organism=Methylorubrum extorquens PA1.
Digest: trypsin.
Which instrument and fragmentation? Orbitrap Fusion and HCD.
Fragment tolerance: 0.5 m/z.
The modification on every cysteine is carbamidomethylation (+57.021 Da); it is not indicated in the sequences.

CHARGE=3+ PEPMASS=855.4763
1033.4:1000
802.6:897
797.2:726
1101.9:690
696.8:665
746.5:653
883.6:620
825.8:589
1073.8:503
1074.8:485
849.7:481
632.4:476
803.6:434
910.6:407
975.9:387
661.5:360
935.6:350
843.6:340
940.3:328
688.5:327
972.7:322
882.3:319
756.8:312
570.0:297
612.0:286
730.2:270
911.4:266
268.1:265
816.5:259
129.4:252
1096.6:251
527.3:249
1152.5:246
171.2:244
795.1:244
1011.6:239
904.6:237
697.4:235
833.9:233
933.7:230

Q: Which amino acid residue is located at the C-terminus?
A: R (arginine).

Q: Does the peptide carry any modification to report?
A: No, none.

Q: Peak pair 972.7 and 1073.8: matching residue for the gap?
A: The spacing comes out at 101.1. That corresponds to threonine (T), residue mass 101.0.

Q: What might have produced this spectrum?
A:
- SSSTHDALGRPLVAVTGLGIVTSLGR (secure)

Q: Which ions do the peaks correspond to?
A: 612.0 = b12 2+; 632.4 = y6; 661.5 = b13 2+; 696.8 = b14 2+; 746.5 = b15 2+; 797.2 = b16 2+; 802.6 = y8; 803.6 = y8 isotope; 816.5 = b17-H2O 2+; 825.8 = b17 2+; 849.7 = p-H2O 3+; 882.3 = b18 2+; 883.6 = y18 2+; 910.6 = b19 2+; 940.3 = y19 2+; 972.7 = y10; 975.9 = y20 2+; 1033.4 = y21 2+; 1073.8 = y11; 1101.9 = y22 2+; 1152.5 = y23 2+